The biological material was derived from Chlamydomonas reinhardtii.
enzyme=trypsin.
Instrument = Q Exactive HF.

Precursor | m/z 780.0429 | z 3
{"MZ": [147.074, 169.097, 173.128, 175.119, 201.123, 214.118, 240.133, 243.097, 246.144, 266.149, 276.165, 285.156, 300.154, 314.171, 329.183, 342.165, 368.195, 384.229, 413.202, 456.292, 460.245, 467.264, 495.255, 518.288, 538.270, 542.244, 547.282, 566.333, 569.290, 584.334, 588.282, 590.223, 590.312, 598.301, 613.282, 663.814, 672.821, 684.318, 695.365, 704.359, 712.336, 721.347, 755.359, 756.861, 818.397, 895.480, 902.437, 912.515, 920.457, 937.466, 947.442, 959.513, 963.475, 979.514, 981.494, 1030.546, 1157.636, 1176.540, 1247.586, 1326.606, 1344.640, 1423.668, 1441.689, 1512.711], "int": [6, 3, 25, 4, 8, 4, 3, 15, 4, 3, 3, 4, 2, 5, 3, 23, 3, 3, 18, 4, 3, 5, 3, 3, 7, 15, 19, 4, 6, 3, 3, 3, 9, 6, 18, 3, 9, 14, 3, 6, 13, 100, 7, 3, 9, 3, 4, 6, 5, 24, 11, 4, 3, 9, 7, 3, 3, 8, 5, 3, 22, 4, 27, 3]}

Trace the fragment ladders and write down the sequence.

Since the precursor at m/z 780.0429 has charge 3+, its neutral mass is 2337.107 Da.

y series, read from the C-terminus, beginning at water plus a proton (19.018):
y1 175.119: +156.101 = R
y2 276.165: +101.046 = T
y4 518.288: +242.123 = tentatively E + L/I, or K + N, order unknown
y 704.359: +186.071 = tentatively W, or A + D, or E + G, order unknown
y 818.397: +114.038 = N
y 947.442: +129.045 = E
y 1176.540: +229.098 = tentatively Q + T, order unknown
y 1247.586: +71.046 = A
y 1344.640: +97.054 = P
y 1441.689: +97.049 = P
y 1512.711: +71.022 = A
The gap from the last y ion to the whole peptide (MH+) is 825.40, which corresponds to a gap of unknown composition

b series, read from the N-terminus, starting from a proton (1.007):
b2 243.097: +242.090 = tentatively N + Q, order unknown
b3 342.165: +99.068 = V
b4 413.202: +71.037 = A
b5 542.244: +129.042 = E
b6 613.282: +71.038 = A
b7 684.318: +71.036 = A
b8 755.359: +71.041 = A

The complement of y 1512.711 lies 71.05 from b 755.359: A

Partial sequence: [242.090]VAEAAAAAPPA[229.098]EN[186.071][242.123]TR.

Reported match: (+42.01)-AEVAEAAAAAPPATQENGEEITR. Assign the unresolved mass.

(+42.01)-AE weighs 242.090, for the gap of 242.090.
TQ weighs 229.106, for the gap of 229.098.
GE weighs 186.064, for the gap of 186.071.
EI weighs 242.127, for the gap of 242.123.
Its calculated mass is 2337.108 Da, and the precursor gives 2337.107.

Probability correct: 0.99
Ion assignments: y(1) = 175.12 | y(2) = 276.17 | y(4) = 518.29 | y(6) = 704.36 | y(7) = 818.40 | y(8) = 947.44 | y(10) = 1176.54 | y(11) = 1247.59 | y(12) = 1344.64 | y(12) 2+ = 672.82 | y(13) = 1441.69 | y(13) 2+ = 721.35 | y(14) = 1512.71 | y(14) 2+ = 756.86 | b(2) = 243.10 | b(3) = 342.17 | b(4) = 413.20 | b(5) = 542.24 | b(6) = 613.28 | b(7) = 684.32 | b(8) = 755.36 | y(12)-H2O 2+ = 663.81 | y(13)-H2O = 1423.67 | y(13)-H2O 2+ = 712.34 | a(3) = 314.17 | int AP = 169.10 | int AAA = 214.12 | int AAP = 240.13 | int APP = 266.15 | int AAAA = 285.16 | int EVA = 300.15 | int PPATQ = 495.26